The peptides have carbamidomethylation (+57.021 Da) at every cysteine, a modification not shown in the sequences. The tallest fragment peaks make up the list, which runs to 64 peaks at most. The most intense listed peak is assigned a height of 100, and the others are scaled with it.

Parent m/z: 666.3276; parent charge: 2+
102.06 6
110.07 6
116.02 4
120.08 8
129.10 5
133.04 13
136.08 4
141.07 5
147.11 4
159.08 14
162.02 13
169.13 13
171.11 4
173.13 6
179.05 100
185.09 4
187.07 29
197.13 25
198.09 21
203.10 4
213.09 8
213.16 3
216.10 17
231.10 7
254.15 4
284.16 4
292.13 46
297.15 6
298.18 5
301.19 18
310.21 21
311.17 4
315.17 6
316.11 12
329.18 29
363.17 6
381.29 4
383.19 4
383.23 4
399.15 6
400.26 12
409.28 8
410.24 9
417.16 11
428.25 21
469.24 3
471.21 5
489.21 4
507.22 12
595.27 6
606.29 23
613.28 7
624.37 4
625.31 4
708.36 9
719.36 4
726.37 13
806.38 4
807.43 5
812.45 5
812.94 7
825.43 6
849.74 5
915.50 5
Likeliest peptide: GEETPVIVGSALC
Estimated probability: 0.99
Molecular formula: C56H94N14O21S | Calculated monoisotopic mass: 1330.6439 Da | Precursor mass error: -2.4 ppm | Share of listed intensity explained: 72% | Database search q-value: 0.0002 | Source protein: Elongation factor Tu, mitochondrial (TUFM, P49411) | Position in protein: 213-225 | Protein's organism: Homo sapiens | Order taken from the database: G1-E2, P5-V6, G9-S10
Ion assignments: 179.05 = y(1), 292.13 = y(2), 363.17 = y(3), 507.22 = y(5), 606.29 = y(6), 915.50 = y(9), 187.07 = b(2), 316.11 = b(3), 417.16 = b(4), 613.28 = b(6), 726.37 = b(7), 825.43 = b(8), 489.21 = y(5)-18, 399.15 = b(4)-18, 595.27 = b(6)-18, 708.36 = b(7)-18, 807.43 = b(8)-18, 159.08 = a(2), 169.13 = internal PV-28, 197.13 = internal PV, 198.09 = internal GSA-18, 203.10 = internal ET-28, 213.09 = internal ET-18, 213.16 = internal VI, 216.10 = internal GSA, 231.10 = internal ET, 298.18 = internal TPV, 310.21 = internal PVI, 315.17 = internal VGSA, 329.18 = internal GSAL, 409.28 = internal PVIV, 102.06 = immonium E, 133.04 = immonium C(cam)

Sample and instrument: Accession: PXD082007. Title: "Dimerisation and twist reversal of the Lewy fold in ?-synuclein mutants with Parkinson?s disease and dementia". Source species: Homo sapiens. Experimental condition: material: brain; extract: sarkosyl-insoluble fraction; method: label-free LC-MS/MS, Q Exactive Plus. Digest: trypsin. Which fragmentation method? HCD.